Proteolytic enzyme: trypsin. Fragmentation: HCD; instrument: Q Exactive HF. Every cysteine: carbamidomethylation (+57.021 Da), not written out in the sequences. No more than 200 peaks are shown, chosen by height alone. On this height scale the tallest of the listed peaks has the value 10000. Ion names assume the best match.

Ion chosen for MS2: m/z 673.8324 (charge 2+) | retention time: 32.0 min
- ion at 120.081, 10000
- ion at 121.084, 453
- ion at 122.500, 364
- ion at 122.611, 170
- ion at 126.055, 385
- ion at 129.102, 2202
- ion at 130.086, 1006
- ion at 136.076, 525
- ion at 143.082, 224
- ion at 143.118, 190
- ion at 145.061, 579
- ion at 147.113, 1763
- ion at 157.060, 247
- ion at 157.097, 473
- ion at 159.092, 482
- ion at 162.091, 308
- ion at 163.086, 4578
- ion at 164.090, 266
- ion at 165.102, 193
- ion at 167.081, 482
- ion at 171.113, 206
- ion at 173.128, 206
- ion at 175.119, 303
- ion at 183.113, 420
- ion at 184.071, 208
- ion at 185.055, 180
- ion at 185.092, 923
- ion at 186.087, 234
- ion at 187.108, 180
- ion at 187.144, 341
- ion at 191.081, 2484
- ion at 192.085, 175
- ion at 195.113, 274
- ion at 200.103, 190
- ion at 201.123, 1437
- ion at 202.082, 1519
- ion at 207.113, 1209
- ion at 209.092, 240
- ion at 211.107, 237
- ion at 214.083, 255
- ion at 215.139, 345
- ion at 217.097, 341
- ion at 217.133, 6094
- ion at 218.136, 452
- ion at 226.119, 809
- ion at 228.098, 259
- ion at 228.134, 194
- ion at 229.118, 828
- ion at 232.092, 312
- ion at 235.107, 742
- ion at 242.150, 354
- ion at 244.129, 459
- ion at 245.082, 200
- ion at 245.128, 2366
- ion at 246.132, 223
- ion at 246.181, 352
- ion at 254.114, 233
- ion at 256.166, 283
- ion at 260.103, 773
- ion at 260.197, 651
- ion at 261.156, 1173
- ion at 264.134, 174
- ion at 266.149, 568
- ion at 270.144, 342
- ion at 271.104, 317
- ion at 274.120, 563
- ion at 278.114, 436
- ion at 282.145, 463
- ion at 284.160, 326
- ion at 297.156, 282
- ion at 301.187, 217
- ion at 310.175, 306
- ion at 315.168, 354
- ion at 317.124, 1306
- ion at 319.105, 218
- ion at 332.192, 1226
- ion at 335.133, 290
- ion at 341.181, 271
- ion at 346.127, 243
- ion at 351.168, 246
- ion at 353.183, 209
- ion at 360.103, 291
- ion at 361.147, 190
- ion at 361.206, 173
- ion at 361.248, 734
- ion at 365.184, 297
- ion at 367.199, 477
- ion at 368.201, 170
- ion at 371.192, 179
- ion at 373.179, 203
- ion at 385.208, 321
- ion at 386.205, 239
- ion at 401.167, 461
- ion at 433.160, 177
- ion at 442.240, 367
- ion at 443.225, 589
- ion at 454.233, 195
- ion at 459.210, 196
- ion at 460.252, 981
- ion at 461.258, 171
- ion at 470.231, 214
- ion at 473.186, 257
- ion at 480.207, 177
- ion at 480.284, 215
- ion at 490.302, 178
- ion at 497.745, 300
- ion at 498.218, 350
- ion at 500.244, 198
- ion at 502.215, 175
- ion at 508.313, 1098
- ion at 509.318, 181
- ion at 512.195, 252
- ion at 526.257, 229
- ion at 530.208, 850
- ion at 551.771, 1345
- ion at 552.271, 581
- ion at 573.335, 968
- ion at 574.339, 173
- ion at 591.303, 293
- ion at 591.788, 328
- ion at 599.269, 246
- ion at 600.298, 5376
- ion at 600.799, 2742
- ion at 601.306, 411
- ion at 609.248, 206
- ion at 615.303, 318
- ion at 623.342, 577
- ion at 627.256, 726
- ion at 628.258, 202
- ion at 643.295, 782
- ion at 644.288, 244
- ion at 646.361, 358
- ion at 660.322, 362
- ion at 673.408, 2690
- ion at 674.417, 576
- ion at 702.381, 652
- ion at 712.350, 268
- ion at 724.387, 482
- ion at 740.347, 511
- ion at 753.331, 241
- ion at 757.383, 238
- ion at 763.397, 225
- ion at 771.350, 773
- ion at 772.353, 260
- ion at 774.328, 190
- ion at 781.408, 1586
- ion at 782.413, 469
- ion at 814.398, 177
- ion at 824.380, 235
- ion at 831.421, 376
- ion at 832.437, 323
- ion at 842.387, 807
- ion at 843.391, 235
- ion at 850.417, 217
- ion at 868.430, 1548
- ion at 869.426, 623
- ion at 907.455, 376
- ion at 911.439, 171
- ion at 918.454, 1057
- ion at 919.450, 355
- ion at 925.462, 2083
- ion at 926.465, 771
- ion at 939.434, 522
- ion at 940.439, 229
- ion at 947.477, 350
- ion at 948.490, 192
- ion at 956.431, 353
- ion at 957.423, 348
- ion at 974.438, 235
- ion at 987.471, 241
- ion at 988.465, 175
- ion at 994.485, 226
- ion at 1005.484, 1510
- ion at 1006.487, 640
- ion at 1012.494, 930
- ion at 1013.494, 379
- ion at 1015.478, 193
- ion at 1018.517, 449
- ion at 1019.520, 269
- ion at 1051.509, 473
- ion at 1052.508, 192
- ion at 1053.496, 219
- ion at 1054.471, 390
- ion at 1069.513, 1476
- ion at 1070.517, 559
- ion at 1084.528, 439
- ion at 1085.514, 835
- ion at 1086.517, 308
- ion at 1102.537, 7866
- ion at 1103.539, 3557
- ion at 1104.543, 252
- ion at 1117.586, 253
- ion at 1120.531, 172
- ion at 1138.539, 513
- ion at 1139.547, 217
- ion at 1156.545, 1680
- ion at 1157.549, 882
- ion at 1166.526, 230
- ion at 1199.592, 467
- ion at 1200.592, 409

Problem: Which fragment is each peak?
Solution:
| m/z | ion |
|---|---|
| 120.081 | immonium F |
| 1102.537 | y10+ |
| 217.133 | a2+ |
| 600.298 | y11++ |
| 1103.539 | y10+ 13C |
| 600.799 | y11++ 13C |
| 245.128 | b2+ |
| 129.102 | y1-H2O+ |
| 147.113 | y1+ |
| 1005.484 | y9+ |
| 551.771 | y10++ |
| 332.192 | y3+ |
| 261.156 | y2+ |
| 918.454 | y8+ |
| 130.086 | y1-NH3+ |
| 460.252 | y4+ |
| 573.335 | y5+ |
| 185.092 | internal-PS |
| 530.208 | internal-PSSEE |
| 1085.514 | y10-NH3+ |
| 643.295 | internal-PSSEEL |
| 702.381 | y6+ |
| 1006.487 | y9+ 13C |
| 443.225 | y4-NH3+ |
| 552.271 | y10++ 13C |
| 167.081 | internal-PS-H2O |
| 157.097 | internal-PS-CO |
| 1199.592 | y11+ |
| 282.145 | internal-PPS |
| 401.167 | internal-PSSE |
| 244.129 | y2-NH3+ |
| 121.084 | immonium F 13C |
| 218.136 | a2+ 13C |
| 1084.528 | y10-H2O+ |
| 601.306 | y11++ 13C2 |
| 1200.592 | y11+ 13C |
| 831.421 | y7+ |
| 442.240 | y4-H2O+ |
| 919.450 | y8+ 13C |
| 242.150 | internal-LQ |
| 315.168 | y3-NH3+ |
| 498.218 | internal-PPSSE |
| 591.788 | y11-NH3++ |
| 1086.517 | y10-NH3+ 13C |
| 195.113 | internal-PP |
| 1104.543 | y10+ 13C2 |
| 346.127 | internal-SEE |
| 987.471 | y9-H2O+ |
| 186.087 | internal-AN |
| 246.132 | b2+ 13C |
| 353.183 | internal-ELQ-H2O |
| 459.210 | internal-SEEL |
| 1015.478 | b9+ |
| 200.103 | internal-QA |
| 774.328 | b7+ |
| 371.192 | internal-ELQ |
| 814.398 | y7-NH3+ |
| 264.134 | internal-PPS-H2O |
| 574.339 | y5+ 13C |
| 461.258 | y4+ 13C |

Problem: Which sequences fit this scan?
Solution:
* FPPSSEELQANK | 99%

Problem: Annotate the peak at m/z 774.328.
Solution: The ion b7+ accounts for m/z 774.328: the first 7 residues (FPPSSEE), charge 1+.

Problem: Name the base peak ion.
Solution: m/z 120.081 is immonium F: the immonium ion of phenylalanine.

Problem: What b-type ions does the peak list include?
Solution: b2, b7 and b9.